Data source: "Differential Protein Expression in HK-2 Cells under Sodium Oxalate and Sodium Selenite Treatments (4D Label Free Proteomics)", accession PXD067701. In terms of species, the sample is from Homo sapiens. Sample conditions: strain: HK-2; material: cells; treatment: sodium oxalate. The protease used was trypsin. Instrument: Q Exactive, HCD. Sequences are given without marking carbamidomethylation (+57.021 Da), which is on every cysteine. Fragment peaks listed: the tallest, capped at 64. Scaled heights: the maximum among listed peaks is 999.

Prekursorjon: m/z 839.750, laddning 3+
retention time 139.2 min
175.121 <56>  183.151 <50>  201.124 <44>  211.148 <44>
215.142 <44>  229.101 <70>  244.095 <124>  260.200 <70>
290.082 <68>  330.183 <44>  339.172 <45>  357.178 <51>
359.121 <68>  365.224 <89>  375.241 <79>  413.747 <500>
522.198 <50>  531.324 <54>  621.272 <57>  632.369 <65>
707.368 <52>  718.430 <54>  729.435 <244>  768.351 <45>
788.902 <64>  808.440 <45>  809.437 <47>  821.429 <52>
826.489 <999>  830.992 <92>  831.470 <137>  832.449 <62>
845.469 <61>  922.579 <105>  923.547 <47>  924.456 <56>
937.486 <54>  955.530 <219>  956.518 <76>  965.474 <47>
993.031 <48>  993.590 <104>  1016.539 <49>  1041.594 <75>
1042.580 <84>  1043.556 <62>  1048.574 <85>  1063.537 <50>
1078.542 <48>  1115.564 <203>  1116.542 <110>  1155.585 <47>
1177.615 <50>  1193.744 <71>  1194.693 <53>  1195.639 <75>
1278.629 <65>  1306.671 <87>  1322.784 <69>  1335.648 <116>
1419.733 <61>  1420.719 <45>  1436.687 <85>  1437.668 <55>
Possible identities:
  GGEDYVFSLLTGYCEPPTGVSLR (high)
Elemental formula: C112H169N27O37S
Monoisotopic mass: 2516.1893 Da
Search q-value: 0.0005
Taxon: Homo sapiens
Neutral mass: 2516.228 Da
Specificity: one end was not made by the enzyme
Peaks accounted for: [(175.12, "y1"), (201.12, "internal SL"), (215.14, "internal LT"), (244.10, "b3"), (290.08, "internal CE"), (359.12, "b4"), (365.22, "y7^2"), (375.24, "y3"), (413.75, "y8^2"), (522.20, "b5"), (531.32, "y5"), (632.37, "y6"), (729.44, "y7"), (826.49, "y8"), (955.53, "y9"), (1063.54, "b10-H2O"), (1115.56, "y10"), (1278.63, "y11"), (1335.65, "y12"), (1436.69, "y13")]